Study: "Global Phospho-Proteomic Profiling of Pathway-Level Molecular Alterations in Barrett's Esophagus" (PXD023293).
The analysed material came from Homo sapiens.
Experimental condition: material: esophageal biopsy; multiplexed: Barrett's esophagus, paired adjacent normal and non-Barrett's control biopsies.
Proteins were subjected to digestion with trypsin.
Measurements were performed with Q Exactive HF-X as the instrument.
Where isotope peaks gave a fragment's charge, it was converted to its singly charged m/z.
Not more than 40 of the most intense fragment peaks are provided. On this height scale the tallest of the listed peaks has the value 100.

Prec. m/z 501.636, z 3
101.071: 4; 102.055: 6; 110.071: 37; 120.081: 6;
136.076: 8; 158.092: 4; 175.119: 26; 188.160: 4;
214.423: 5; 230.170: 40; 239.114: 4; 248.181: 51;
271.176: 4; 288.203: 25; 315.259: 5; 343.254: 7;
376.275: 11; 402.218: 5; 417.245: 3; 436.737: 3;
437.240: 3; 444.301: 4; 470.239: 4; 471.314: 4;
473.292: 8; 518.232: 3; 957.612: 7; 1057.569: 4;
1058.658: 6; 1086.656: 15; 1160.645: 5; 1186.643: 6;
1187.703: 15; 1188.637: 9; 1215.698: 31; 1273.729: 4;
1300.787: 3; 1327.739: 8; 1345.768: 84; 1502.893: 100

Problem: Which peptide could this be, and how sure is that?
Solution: (tmt)-LQEK(tmt)EELR
Chance of being right: 0.99

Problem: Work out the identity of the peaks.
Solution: immonium Q 101.071 | immonium E 102.055 | y1-NH3 158.092 | y1 175.119 | tag ion 230.170 | y2-NH3 271.176 | y2 288.203 | a1 315.259 | b1 343.254 | y3 417.245 | b2 471.314 | b4 957.612 | a5 1058.658 | b5 1086.656 | y7 1160.645 | a6 1187.703 | b6 1215.698 | precursor 1502.893

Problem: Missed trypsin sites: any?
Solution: 1, after K4.

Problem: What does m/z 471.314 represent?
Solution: The peak at m/z 471.314 belongs to b2, i.e. the first 2 residues (LQ), charge 1+.